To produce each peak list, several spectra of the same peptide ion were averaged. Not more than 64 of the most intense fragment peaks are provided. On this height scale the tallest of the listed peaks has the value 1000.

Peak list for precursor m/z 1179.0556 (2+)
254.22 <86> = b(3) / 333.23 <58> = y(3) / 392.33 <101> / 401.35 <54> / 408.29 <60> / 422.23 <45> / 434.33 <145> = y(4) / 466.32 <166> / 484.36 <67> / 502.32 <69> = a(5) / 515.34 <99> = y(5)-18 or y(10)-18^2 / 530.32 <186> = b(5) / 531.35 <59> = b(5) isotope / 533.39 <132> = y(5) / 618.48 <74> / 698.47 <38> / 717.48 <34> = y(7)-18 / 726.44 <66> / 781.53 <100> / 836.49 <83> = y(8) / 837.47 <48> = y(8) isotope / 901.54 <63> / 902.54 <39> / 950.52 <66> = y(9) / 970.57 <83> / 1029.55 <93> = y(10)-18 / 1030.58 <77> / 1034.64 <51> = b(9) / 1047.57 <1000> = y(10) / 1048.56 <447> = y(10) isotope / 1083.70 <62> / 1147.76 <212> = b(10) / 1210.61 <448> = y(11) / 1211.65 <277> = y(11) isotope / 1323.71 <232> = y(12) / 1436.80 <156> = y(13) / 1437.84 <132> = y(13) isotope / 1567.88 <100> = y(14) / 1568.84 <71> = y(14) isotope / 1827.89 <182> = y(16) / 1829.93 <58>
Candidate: GPVEM[Oxidation]PYMLLYPNTSDVTGEK (very strong, 99%)
Mods: oxidation on M5 | Formula: C104H161N23O35S2 | Calculated mass: 2356.0967 Da | Explained intensity: 79% | Bond coverage: 12 of 20 | Stretches of unproven order: G1-V3, E4-M5, P6-Y7, T14-D16, G19-K21

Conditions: The sample was obtained from Zea mays. Peptides were fragmented with HCD. Fragment tolerance: 0.5 m/z.